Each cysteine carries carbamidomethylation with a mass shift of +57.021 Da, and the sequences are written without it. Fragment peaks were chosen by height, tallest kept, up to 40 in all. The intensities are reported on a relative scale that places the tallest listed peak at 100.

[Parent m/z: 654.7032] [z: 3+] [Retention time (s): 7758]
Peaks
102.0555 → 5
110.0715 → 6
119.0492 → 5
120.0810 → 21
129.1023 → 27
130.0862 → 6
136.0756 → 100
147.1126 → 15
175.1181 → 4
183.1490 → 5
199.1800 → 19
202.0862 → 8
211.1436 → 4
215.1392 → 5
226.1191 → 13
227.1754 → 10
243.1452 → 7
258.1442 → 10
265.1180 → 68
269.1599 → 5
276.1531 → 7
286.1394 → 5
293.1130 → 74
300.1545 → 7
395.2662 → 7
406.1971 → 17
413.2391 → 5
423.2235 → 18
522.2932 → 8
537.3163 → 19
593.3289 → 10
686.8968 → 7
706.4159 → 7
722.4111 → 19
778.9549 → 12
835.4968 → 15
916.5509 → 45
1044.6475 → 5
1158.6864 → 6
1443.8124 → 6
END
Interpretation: YELIADVNKPIIAVFEK, probability 99%
Mods: none
Formula: C93H148N20O26
Mass error: +0.2 ppm
Cleavages seen: 13 of 16
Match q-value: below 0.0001
Precursor neutral mass: 1961.088 Da
Order not shown by the fragments: Y1-E2, D6-V7, P10-I11
Marked peaks:
102.0555,immonium E
120.0810,immonium F
129.1023,y1-H2O
130.0862,y1-NH3
136.0756,immonium Y
147.1126,y1
183.1490,internal PI-CO
199.1800,internal LI-CO
211.1436,internal PI
227.1754,internal LI
243.1452,internal NK
258.1442,y2-H2O
265.1180,a2
276.1531,y2
286.1394,internal ADV
293.1130,b2
300.1545,internal IAD
395.2662,internal PIIA
406.1971,b3
413.2391,internal LIAD
423.2235,y3
522.2932,y4
593.3289,y5
686.8968,y12^2+
706.4159,y6
722.4111,y13^2+
778.9549,y14^2+
835.4968,y15^2+
916.5509,y8
1044.6475,y9
1158.6864,y10
1443.8124,y13

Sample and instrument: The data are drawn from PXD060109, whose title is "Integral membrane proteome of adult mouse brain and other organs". Sample species: Mus musculus. Sample conditions: genotype: wild type; material: spleen; extract: integral membrane fraction (carbonate-extracted); time: adult. Peptides were generated by digestion with trypsin.